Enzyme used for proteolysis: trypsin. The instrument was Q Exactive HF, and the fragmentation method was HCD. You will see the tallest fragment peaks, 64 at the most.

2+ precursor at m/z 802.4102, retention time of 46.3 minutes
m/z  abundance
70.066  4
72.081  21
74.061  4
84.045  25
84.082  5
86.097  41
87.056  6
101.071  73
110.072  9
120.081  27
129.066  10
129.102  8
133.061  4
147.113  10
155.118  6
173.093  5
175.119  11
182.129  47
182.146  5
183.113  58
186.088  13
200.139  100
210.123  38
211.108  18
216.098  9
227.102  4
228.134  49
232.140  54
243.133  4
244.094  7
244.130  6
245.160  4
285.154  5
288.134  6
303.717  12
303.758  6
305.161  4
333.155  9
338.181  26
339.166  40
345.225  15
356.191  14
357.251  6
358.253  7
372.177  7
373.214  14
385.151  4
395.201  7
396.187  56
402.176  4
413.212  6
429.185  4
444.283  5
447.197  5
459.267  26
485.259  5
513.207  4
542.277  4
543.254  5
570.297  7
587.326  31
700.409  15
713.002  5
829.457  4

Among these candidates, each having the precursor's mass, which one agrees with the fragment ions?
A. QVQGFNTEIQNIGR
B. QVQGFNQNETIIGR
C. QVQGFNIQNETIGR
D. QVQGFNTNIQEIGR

A

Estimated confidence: 99%
Fragment matches: [(72.08, "immonium V"), (74.06, "immonium T"), (84.05, "immonium E-H2O"), (86.10, "immonium L/I"), (87.06, "immonium N"), (101.07, "a1"), (120.08, "immonium F"), (175.12, "y1"), (186.09, "int(QG)"), (200.14, "a2"), (210.12, "b2-H2O"), (211.11, "b2-NH3"), (216.10, "int(NT)"), (228.13, "b2"), (232.14, "y2"), (243.13, "int(EI)"), (285.15, "int(VQG)"), (333.16, "int(QGF)"), (338.18, "b3-H2O"), (339.17, "b3-NH3"), (345.23, "y3"), (356.19, "b3"), (395.20, "b4-H2O"), (396.19, "b4-NH3"), (413.21, "b4"), (447.20, "int(QGFN)"), (459.27, "y4"), (542.28, "b5-H2O"), (543.25, "b5-NH3"), (570.30, "y5-NH3"), (587.33, "y5"), (700.41, "y6"), (829.46, "y7")]